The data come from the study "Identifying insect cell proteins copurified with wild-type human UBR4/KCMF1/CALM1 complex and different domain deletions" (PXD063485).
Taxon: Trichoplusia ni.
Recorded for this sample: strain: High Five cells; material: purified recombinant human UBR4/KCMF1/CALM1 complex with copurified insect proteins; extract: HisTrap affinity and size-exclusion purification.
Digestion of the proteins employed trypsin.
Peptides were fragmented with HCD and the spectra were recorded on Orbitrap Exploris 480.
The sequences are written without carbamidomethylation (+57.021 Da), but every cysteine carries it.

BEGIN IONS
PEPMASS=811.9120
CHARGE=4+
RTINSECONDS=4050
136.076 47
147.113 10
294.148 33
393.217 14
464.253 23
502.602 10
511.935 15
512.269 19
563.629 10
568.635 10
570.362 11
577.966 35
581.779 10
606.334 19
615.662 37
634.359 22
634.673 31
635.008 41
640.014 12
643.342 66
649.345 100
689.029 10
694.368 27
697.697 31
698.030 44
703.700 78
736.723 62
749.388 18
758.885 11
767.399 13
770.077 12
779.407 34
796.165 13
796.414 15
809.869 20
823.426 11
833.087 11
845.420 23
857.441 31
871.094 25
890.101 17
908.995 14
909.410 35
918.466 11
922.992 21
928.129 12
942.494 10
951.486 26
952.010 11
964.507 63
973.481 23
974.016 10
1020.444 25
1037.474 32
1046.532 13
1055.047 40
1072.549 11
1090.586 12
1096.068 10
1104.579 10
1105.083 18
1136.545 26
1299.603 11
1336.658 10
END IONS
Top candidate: [+42.0106]-ANRGGPARRVPETEPTITYVQCDGLAVM[+15.9949]K 99%
Calculated mass: 3243.6129 Da | Mass error: +1.9 ppm | Bonds covered: 14 of 28 | Protein's organism: Trichoplusia ni | Observed mass: 3243.619 Da
Explained peaks:
- 136.076: immonium Y
- 147.113: y1
- 294.148: y2
- 393.217: y3
- 464.253: y4
- 511.935: b14^3
- 512.269: b14^3 M+1
- 570.362: y6-CH4SO
- 577.966: b16^3
- 615.662: b17^3
- 634.359: y6
- 643.342: b12-H2O^2
- 649.345: b18^3
- 694.368: b13-NH3^2
- 703.700: b19^3
- 736.723: b20^3
- 749.388: y7
- 758.885: b14-NH3^2
- 767.399: b14^2
- 779.407: b21^3
- 845.420: y8-CH4SO
- 857.441: b16-H2O^2
- 871.094: b23^3
- 890.101: b24^3
- 909.410: y8
- 922.992: b17^2
- 964.507: b18-H2O^2
- 973.481: y9-CH4SO
- 1020.444: y9-NH3
- 1037.474: y9
- 1046.532: b19-NH3^2
- 1055.047: b19^2
- 1072.549: y10-CH4SO
- 1096.068: b20-NH3^2
- 1104.579: b20^2
- 1105.083: b20^2 M+1
- 1136.545: y10
- 1299.603: y11
- 1336.658: y12-CH4SO